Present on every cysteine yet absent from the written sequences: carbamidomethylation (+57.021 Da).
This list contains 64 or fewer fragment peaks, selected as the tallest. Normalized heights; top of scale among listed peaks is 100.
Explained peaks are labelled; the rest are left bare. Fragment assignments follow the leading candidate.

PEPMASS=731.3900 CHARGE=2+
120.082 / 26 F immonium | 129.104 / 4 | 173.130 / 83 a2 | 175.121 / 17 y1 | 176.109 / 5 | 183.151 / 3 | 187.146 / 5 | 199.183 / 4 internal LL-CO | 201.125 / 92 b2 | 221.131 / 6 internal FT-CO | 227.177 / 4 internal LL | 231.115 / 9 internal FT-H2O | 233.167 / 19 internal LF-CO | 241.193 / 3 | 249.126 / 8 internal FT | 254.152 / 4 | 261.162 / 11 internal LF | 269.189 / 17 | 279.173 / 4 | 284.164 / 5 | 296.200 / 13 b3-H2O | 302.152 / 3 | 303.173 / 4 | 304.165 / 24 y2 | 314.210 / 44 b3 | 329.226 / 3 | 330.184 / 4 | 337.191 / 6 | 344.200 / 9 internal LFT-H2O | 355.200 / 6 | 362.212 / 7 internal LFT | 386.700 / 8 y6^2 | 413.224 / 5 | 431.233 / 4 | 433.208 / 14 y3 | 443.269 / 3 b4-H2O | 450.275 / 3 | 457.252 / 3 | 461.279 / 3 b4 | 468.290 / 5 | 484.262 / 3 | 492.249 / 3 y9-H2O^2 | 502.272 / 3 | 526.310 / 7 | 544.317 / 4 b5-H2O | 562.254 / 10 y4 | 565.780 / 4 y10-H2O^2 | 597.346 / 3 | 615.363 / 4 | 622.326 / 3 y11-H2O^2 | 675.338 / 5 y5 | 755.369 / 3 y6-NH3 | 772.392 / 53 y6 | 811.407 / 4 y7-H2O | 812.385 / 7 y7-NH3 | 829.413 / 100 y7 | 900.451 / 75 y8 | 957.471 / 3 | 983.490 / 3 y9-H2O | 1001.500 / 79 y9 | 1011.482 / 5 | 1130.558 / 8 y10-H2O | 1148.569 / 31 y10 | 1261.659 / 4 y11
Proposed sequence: SLLFTAGPLEEER
Estimated probability: 0.99
Elemental formula: C65H104N16O22; Monoisotopic mass: 1460.7511 Da; Neutral mass: 1460.765 Da; Residues whose order the peaks leave open: S1-L2

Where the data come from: Organism: Homo sapiens. For these spectra the fragmentation method was HCD.